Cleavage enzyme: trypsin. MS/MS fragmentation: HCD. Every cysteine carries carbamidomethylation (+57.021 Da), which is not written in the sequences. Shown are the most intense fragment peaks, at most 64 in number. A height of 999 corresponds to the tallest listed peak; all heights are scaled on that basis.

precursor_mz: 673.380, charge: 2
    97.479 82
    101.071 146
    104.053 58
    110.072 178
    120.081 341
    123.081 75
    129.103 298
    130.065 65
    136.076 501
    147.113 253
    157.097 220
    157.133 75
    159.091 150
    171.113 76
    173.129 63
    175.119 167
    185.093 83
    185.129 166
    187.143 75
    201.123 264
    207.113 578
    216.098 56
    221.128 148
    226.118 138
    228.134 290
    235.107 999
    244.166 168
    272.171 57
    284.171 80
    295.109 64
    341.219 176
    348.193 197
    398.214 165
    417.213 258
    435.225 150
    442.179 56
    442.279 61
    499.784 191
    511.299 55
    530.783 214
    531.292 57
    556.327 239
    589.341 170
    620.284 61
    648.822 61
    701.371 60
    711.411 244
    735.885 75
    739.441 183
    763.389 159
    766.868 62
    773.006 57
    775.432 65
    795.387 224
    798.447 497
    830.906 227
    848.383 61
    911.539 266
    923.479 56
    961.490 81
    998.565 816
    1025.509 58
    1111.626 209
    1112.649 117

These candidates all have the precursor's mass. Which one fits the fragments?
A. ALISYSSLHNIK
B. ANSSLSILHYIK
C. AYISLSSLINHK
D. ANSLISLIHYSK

Answer: C (AYISLSSLINHK). b and y ion matches: 5 for A, 2 for B, 13 for C and 1 for D.

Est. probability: 0.99
Annotated peaks:
ion	m/z
immonium H	110.072
y1-H2O	129.103
immonium Y	136.076
y1	147.113
int IS-CO	173.129
int IS	201.123
a2	207.113
int IN	228.134
b2	235.107
y2	284.171
int LIN	341.219
b3	348.193
y3	398.214
b4-H2O	417.213
b4	435.225
y9²⁺	499.784
y4	511.299
y10²⁺	556.327
y6	711.411
y7	798.447
y8	911.539
y9	998.565